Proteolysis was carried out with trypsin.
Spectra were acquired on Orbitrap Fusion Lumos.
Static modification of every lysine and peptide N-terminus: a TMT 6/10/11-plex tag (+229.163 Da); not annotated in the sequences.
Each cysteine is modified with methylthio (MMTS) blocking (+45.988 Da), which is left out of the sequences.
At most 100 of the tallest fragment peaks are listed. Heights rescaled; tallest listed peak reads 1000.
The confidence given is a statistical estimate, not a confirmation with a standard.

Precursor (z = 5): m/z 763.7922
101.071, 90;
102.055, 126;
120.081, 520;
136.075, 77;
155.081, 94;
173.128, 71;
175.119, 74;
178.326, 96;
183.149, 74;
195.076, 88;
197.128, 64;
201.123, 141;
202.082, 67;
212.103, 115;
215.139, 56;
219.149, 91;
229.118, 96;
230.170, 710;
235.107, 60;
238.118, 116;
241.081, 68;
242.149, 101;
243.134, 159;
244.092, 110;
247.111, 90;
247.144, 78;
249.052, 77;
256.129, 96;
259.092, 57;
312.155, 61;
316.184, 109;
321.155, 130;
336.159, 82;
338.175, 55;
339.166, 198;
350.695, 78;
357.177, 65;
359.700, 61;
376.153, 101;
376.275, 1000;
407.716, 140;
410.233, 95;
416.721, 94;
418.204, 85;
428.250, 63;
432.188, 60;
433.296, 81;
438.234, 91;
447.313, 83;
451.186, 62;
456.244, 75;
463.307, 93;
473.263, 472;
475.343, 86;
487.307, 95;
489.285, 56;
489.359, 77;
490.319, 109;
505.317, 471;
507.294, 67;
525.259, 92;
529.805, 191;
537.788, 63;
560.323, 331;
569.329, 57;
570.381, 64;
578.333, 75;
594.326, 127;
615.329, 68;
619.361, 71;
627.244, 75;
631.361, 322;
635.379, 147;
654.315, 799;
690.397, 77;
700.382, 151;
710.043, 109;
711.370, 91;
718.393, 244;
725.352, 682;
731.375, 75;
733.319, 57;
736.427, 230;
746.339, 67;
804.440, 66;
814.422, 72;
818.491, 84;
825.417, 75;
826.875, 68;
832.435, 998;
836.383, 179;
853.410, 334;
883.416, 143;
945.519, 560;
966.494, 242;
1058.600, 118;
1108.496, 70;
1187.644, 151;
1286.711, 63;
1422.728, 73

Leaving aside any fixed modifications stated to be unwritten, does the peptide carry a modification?
Yes, this peptide has oxidation on M19.

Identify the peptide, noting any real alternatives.
TGTAASNLIEVFVDGQSVM(ox)VEPGTTVLQACEK, very likely, 90% or TGTAASNLIEVFVDGQSVMVEP(ox)GTTVLQACEK, long shot, 5%

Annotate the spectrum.
376.275 y1 | 832.435 b7 | 654.315 y3 | 230.170 intact tag | 725.352 y4 | 945.519 b8 | 120.081 imm. F | 505.317 y2 | 853.410 y5 | 560.323 b4 | 631.361 b5 | 718.393 b6 | 966.494 y6 | 836.383 y5-NH3 | 243.134 internal IE | 700.382 b6-H2O | 1187.644 b10 | 201.123 internal TV | 102.055 imm. E | 1058.600 b9 | 238.118 internal PGT-H2O | 242.149 internal LQ | 376.153 internal M(ox)VE | 229.118 internal EV | 256.129 internal PGT | 487.307 y2-H2O | 155.081 internal PG | 219.149 internal VF-CO | 711.370 y11++ | 247.111 internal VM(ox) | 101.071 imm. Q | 418.204 y5-H2O++ | 247.144 internal VF | 690.397 a6 | 825.417 y13++ | 456.244 internal PGTTV | 814.422 b7-H2O | 173.128 internal TV-CO | 202.082 internal SN | 804.440 a7 | 357.177 internal PGTT | 428.250 internal SNLI | 1286.711 b11 | 569.329 internal PGTTVL | 215.139 internal IE-CO | 489.285 b3

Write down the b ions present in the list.
b3, b4, b5, b6, b7, b8, b9, b10 and b11.

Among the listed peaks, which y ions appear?
y1, y2, y3, y4, y5, y6, y11 and y13.

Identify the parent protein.
NADH-ubiquinone oxidoreductase 75 kDa subunit, mitochondrial (Ndufs1, Q91VD9), residues 24 to 55.